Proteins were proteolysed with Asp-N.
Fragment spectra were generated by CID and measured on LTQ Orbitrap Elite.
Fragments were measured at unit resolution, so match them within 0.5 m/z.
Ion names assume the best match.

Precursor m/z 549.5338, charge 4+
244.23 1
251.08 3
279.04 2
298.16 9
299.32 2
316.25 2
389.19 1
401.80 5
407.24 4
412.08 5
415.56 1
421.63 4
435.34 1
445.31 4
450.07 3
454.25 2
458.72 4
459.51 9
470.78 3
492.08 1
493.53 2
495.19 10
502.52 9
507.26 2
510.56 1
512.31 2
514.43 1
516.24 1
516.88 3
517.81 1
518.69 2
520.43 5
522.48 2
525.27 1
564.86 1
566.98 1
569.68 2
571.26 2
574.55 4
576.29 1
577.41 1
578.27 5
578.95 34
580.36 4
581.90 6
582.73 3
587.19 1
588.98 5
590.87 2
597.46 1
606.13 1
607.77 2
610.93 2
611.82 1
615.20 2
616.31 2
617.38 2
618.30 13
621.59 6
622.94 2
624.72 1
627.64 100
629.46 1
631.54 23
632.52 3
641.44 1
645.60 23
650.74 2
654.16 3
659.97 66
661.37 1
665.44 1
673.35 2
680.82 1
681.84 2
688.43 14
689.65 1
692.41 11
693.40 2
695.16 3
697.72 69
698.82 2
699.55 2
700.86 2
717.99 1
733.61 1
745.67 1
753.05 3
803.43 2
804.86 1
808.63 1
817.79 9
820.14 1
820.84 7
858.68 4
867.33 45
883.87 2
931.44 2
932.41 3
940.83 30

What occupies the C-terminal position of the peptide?
Serine, S.

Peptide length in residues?
Length: 18 residues.

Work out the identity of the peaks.
y3-18 at 298.16 | y3 at 316.25 | y4-18 at 445.31 | b11^3 at 459.51 | b12^3 at 502.52 | b9^2 at 581.90 | b15^3 at 627.64 | b10^2 at 631.54 | b16^3 at 659.97 | b11^2 at 688.43 | b17^3 at 697.72 | b12^2 at 753.05 | b13^2 at 817.79 | b14^2 at 867.33 | b15^2 at 940.83

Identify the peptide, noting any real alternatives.
DSKYYVRHLVNEEVFPLS (confidence 0.98)

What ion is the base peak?
The ion b15^3 accounts for m/z 627.64: the first 15 residues (DSKYYVRHLVNEEVF), charge 3+.